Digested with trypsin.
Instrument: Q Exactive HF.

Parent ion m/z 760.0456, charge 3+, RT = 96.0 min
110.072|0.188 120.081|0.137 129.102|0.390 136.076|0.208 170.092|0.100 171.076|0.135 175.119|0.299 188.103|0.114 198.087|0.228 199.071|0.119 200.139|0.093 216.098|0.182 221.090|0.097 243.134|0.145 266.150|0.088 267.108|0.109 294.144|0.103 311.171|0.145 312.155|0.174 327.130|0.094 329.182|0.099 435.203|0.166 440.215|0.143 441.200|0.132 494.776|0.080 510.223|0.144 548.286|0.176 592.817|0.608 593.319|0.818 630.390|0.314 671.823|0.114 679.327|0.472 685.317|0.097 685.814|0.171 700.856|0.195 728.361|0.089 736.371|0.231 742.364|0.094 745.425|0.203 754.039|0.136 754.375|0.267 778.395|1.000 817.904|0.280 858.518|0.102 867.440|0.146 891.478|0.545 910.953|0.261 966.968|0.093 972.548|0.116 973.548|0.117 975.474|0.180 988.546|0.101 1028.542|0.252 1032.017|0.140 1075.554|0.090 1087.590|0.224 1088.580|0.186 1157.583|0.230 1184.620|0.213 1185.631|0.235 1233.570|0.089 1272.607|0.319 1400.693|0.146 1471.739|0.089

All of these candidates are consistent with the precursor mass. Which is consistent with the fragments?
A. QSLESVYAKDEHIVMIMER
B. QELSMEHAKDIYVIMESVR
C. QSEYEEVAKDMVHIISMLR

Select A (QSLESVYAKDEHIVMIMER). Matches among the b and y ions: 20 for A, 3 for B and 4 for C.

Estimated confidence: very strong
Interpreted peaks:
110.072 → imm. H
136.076 → imm. Y
175.119 → y1
188.103 → a2
198.087 → b2-H2O
199.071 → b2-NH3
200.139 → int(AK)
216.098 → b2
243.134 → int(LE)
267.108 → int(EH)
311.171 → b3-H2O
312.155 → b3-NH3
329.182 → b3
435.203 → y3
440.215 → b4-H2O
441.200 → b4-NH3
548.286 → y4
679.327 → y5
685.317 → b12-H2O++
685.814 → b12-NH3++
700.856 → y11++
736.371 → y12++
742.364 → b13-NH3++
754.039 → precursor-H2O+++
754.375 → precursor-NH3+++
778.395 → y6
817.904 → y13++
867.440 → y14++
891.478 → y7
910.953 → y15++
966.968 → y16-NH3++
975.474 → y16++
1028.542 → y8
1032.017 → y17++
1157.583 → y9
1233.570 → b11-NH3
1272.607 → y10
1400.693 → y11
1471.739 → y12